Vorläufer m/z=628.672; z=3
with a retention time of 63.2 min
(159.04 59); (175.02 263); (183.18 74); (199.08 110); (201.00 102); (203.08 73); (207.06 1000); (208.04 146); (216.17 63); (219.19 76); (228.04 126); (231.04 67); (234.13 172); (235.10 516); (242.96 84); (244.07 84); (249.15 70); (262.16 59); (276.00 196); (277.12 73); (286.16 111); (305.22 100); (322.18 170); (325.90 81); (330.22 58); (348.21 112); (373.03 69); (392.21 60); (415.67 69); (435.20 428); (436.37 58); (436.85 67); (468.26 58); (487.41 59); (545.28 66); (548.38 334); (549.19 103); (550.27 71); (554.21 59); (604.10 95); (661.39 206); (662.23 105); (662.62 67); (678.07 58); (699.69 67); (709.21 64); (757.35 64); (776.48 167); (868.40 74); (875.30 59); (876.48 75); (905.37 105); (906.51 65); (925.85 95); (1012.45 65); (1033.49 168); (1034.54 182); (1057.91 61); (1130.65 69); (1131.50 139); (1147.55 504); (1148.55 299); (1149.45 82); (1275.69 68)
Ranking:
- AYINFKNQEDIILFR (0.99)
PTMs: none; Explained intensity: 56%; Backbone bonds with an ion: 12 of 14; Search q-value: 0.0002; Organism: Homo sapiens; Precursor neutral mass: 1882.994 Da
Matched peaks: 175.02 y1 +R; 322.18 y2 +F; 435.20 y3 +L; 548.38 y4 +I; 661.39 y5 +I; 776.48 y6 +D; 905.37 y7 +E; 1033.49 y8 +Q; 1147.55 y9 +N; 1275.69 y10 +K; 235.10 b2 +AY; 348.21 b3 +I; 330.22 b3-H2O; 207.06 a2; 305.22 b5++ or y2-NH3; 436.37 y3 iso1; 549.19 y4 iso1; 662.23 y5 iso1; 906.51 y7 iso1; 1148.55 y9 iso1

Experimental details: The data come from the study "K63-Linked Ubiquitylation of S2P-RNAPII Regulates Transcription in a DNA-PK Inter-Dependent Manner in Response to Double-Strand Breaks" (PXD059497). Species of origin: Homo sapiens. Experimental condition: strain: U2OS; material: cell lysate immunoprecipitate; treatment: untreated control; antibody: control IgG; extract: immunoprecipitation, on-bead digestion. Digestion: trypsin. MS2 spectra: HCD, acquired on Orbitrap Fusion Lumos. Fragment tolerance: 0.5 m/z.